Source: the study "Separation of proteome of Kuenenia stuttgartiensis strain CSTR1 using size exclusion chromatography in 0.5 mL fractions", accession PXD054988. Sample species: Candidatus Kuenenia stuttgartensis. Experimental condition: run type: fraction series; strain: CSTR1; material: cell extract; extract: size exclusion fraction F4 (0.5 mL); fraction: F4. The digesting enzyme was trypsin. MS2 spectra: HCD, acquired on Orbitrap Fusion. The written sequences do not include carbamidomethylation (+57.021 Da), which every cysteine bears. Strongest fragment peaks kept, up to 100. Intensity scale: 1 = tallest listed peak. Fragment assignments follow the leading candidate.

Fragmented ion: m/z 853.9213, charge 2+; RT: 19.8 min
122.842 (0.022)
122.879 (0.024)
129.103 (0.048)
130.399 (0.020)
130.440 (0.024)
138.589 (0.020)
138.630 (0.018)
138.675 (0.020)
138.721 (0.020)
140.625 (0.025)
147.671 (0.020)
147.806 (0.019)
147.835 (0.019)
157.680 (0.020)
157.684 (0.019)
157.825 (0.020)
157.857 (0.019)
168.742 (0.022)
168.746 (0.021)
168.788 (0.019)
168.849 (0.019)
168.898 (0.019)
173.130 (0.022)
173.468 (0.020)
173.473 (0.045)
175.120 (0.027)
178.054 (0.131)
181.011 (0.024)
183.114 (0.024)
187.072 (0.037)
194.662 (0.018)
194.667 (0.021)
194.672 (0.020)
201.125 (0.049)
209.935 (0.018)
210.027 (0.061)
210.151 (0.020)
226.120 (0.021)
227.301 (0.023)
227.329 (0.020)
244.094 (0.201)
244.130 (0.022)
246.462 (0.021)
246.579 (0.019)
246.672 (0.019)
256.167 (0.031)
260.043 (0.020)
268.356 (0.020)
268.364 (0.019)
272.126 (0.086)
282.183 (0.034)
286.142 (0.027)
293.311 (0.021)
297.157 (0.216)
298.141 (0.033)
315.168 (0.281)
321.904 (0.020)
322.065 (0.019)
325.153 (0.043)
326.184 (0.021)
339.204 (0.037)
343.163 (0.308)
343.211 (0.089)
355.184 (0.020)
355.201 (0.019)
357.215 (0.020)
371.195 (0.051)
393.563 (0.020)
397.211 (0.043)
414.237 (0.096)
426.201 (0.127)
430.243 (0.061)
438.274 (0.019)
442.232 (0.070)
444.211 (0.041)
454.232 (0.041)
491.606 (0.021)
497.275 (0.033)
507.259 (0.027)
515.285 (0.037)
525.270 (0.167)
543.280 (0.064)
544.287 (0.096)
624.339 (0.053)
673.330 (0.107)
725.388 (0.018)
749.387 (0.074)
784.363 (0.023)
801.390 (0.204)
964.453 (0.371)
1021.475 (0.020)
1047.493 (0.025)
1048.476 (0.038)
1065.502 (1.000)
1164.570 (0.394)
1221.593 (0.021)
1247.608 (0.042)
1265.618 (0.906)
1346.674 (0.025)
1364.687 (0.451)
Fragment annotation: 175.120 y1 | 343.211 y3 | 430.243 y4 | 544.287 y5 | 673.330 y6 | 801.390 y7 | 964.453 y8 | 1065.502 y9 | 1164.570 y10 | 1265.618 y11 | 1364.687 y12 | 187.072 b2 | 244.094 b3 | 343.163 b4 | 442.232 b5 | 543.280 b6 | 326.184 y3-17 | 784.363 y7-17 | 1047.493 y9-18 | 1048.476 y9-17 | 1247.608 y11-18 | 1346.674 y12-18 | 325.153 b4-18 | 525.270 b6-18 | 624.339 b7-18 | 725.388 b8-18 | 315.168 a4 | 414.237 a5 | 515.285 a6 | 173.130 int. VT-28 | 183.114 int. VT-18 | 201.125 int. VT | 256.167 int. GVV | 272.126 int. DGV | 357.215 int. GVVT | 371.195 int. DGVV
Possible peptides:
1. ADGVVTVTYQENSPAR	99%
Elemental formula: C72H115N21O27; Error: +0.5 ppm; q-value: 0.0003; From protein: S-layer protein (KsCSTR_09970, A0A6G7GLF5); Position in protein: 1110-1125; Order not fixed by the main ion series: A1-D2, P14-A15